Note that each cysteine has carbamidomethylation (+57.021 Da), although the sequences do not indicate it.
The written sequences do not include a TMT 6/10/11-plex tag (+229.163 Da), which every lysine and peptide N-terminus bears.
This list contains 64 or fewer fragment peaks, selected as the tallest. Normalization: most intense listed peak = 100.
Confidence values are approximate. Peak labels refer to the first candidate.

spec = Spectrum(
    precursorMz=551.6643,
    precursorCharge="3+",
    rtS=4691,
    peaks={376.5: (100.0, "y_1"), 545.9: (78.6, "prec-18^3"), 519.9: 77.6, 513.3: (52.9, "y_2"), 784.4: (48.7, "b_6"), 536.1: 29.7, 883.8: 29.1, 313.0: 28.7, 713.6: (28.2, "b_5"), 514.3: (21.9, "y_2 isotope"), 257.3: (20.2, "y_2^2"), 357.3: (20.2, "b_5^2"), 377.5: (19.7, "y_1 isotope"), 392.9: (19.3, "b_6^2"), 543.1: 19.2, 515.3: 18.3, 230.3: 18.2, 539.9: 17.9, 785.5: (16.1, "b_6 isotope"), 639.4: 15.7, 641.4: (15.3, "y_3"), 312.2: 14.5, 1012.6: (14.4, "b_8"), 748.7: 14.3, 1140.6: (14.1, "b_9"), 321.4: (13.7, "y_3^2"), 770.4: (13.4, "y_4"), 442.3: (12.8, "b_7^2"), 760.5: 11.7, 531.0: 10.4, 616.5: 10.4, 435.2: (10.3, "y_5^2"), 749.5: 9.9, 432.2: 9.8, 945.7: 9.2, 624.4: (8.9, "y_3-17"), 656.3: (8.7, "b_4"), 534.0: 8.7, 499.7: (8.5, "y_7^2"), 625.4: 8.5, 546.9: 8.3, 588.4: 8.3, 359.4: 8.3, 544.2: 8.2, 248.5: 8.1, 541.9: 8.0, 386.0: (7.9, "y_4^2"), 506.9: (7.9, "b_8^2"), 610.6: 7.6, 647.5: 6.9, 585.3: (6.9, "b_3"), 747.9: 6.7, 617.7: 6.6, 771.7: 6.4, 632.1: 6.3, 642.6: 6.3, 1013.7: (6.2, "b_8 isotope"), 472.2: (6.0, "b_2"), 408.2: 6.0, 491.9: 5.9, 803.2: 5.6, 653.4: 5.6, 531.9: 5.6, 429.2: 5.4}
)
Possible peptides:
* ELLAGAVEQHK | 99%
Modified residues: only the fixed ones
Chemical formula: C68[13C]8H127N17[15N]2O21
Share of listed intensity explained: 54%
Bond coverage: 9 of 10
From protein: Uncharacterized protein (PAPYR_7645, A0ABQ8UCI9)
Organism: Paratrimastix pyriformis

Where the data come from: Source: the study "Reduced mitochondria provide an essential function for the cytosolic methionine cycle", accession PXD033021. Taxon: Paratrimastix pyriformis. Proteins were digested with trypsin. The instrument in this experiment was Orbitrap Fusion; ions were fragmented by CID. The fragment scans are low resolution (about ±0.5 m/z).